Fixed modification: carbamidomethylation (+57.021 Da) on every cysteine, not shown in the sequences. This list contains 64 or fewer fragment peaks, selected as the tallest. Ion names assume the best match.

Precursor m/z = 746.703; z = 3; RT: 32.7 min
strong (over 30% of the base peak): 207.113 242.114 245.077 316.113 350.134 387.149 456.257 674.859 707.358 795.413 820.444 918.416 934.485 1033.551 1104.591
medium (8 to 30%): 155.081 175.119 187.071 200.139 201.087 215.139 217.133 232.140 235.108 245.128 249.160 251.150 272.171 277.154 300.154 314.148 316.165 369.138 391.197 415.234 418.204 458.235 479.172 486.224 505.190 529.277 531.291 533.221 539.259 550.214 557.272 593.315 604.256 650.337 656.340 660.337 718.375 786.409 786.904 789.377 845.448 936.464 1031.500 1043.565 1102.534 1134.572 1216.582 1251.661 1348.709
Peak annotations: 934.485 y9 | 795.413 y16 2+ | 316.113 int. ADE | 707.358 y7 | 456.257 y4 | 1033.551 y10 | 674.859 y13 2+ | 350.134 b3 | 245.077 int. DE | 207.113 a2 | 1104.591 y11 | 387.149 int. ADEA | 242.114 int. PGS | 820.444 y8 | 235.108 b2 | 316.165 int. PFA | 1348.709 y13 | 550.214 b5 | 201.087 int. EA | 155.081 int. PG | 557.272 int. PGSPFA | 175.119 y1 | 245.128 int. PF | 187.071 int. AD | 718.375 y14 2+ | 650.337 y6 | 1251.661 y12 | 217.133 int. PF-CO | 415.234 int. PFAV | 272.171 y2 | 593.315 y5 | 529.277 int. PFAVN | 786.904 y16-NH3 2+ | 479.172 b4 | 786.409 y16-H2O 2+ | 300.154 int. EAV
Likeliest peptide: YADEAVPGSPFAVNIGGHPSPR (confidence 0.99)
PTMs: none | Elemental formula: C100H148N28O31 | Monoisotopic mass: 2237.0865 Da | Share of listed intensity explained: 75% | Backbone bonds with an ion: 18 of 21 | Protein match: Filamin (EmuJ_000716400, A0A068YBP2) | Position in protein: 2045-2066 | Organism: Echinococcus multilocularis | Residues whose order the peaks leave open: Y1-A2, P7-G8, P19-S20

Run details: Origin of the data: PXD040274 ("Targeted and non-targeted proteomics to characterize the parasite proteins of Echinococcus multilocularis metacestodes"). Organism of origin: Echinococcus multilocularis. The protein sample was treated with trypsin for digestion. Fragmented using HCD.